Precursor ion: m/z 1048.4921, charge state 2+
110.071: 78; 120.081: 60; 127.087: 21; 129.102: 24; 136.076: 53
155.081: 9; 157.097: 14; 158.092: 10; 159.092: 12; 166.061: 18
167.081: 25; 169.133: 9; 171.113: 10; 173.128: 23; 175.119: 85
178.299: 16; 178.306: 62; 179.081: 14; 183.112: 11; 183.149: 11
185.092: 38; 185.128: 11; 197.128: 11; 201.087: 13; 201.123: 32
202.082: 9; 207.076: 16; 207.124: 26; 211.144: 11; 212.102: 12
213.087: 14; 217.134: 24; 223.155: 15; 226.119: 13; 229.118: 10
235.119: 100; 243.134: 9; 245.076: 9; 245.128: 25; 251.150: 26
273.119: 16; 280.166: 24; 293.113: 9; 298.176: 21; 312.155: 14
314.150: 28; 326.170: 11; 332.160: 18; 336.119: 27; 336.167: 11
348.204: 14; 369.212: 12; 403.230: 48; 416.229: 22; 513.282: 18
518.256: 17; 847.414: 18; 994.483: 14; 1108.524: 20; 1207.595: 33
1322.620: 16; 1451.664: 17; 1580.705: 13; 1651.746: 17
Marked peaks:
immonium F 120.081
y1-NH3+ 158.092
y1+ 175.119
a2+ 217.134
b2+ 245.128
y2-NH3+ 273.119
int. PSL-H2O 280.166
int. PSL 298.176
b3-H2O+ 314.150
b3+ 332.160
int. PSLA 369.212
y3+ 403.230
y4+ 518.256
y7+ 847.414
y8+ 994.483
y9+ 1108.524
y10+ 1207.595
y11+ 1322.620
y12+ 1451.664
y13+ 1580.705
y14+ 1651.746
Possible peptides:
* FPSLAEEDVNFSIEDIDR, near certain
Theoretical neutral mass: 2094.9746 Da; Error: -2.4 ppm; Bond coverage: 13 of 17; Residues whose order the peaks leave open: F1-P2, S12-E14, I16-D17

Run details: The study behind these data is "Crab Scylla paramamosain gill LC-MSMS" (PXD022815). The specimen is from Scylla paramamosain. Label-free proteomics of mud crab gills to study responses to low (5 ppt) and high (33 ppt) salinity compared with 25 ppt control, after 6 hours and 10 days of exposure. Three individuals per group were sampled. enzyme=trypsin. Recorded with HCD fragmentation (instrument: Orbitrap Fusion Lumos).